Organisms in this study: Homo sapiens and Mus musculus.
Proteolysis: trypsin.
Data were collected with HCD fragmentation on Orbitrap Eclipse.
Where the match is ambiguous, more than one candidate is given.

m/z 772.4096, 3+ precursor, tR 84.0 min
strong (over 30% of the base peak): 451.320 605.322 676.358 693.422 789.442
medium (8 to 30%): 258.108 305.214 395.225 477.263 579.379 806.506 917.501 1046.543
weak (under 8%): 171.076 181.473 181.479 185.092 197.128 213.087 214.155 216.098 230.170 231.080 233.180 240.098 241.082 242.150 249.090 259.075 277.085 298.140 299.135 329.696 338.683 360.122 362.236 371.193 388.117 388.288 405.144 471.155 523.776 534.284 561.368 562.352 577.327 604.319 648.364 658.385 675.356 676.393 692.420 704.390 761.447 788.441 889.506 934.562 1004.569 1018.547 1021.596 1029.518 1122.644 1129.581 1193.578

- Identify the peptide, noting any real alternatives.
  [+304.2071]-GDGAALQEM[+15.9949]TSQINQK[+304.2071]
Estimated probability: 99%
Not ruled out: nothing close

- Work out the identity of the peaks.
  214.155 → int(LQ-CO)
216.098 → int(SQ)
231.080 → int(M[+15.9949]T-H2O)
240.098 → int(QE-H2O)
242.150 → int(LQ)
249.090 → int(M[+15.9949]T)
258.108 → int(QE)
259.075 → int(EM[+15.9949]-H2O)
277.085 → int(EM[+15.9949])
305.214 → intact tag
362.236 → b1
371.193 → int(LQE)
405.144 → int(QEM[+15.9949])
451.320 → y1
477.263 → b2
534.284 → b3
561.368 → y2-H2O
562.352 → y2-NH3
577.327 → a4
579.379 → y2
605.322 → b4
648.364 → a5
676.358 → b5
676.393 → y3-NH3
693.422 → y3
761.447 → a6
789.442 → b6
806.506 → y4
889.506 → a7
917.501 → b7
934.562 → y5
1004.569 → y6-NH3
1018.547 → a8
1021.596 → y6
1029.518 → b8-NH3
1046.543 → b8
1122.644 → y7
1129.581 → b9-CH4SO
1193.578 → b9

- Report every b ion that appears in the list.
  b1, b2, b3, b4, b5, b6, b7, b8 and b9.